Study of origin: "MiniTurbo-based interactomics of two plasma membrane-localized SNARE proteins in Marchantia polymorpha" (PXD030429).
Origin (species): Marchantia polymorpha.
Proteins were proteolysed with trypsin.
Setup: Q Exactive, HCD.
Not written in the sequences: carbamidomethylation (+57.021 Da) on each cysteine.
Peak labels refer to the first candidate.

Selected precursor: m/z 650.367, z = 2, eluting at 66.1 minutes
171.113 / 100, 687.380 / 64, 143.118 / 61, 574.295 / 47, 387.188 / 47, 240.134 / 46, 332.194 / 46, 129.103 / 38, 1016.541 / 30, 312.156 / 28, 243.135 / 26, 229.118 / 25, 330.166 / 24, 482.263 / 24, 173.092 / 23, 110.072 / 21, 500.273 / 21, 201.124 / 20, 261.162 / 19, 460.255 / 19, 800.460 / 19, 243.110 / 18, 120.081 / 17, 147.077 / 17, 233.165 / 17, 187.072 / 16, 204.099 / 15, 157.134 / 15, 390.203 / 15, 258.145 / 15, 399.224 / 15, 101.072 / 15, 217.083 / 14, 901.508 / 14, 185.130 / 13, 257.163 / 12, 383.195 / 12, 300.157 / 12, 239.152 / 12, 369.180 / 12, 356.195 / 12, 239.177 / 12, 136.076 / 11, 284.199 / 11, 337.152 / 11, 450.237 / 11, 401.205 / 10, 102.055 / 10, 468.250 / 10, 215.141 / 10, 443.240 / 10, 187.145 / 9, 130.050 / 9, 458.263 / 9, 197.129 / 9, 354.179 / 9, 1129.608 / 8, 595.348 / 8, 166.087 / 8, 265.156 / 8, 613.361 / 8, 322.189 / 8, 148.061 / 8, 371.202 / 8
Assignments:
* 687.38 = y6
* 800.46 = y7 +L
* 901.51 = y8 +T
* 243.14 = b2 +EL
* 399.22 = b4 +VG
* 500.27 = b5 +T
* 613.36 = b6 +L
* 482.26 = b5-18
* 595.35 = b6-18
* 102.06 = a1
* 215.14 = a2
* 101.07 = Q immonium
Best hit: ELVGTLVDAVQR
Confidence: 0.90
Monoisotopic mass: 1298.7194 Da
Explained intensity: 19%
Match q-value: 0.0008
Precursor neutral mass: 1298.719 Da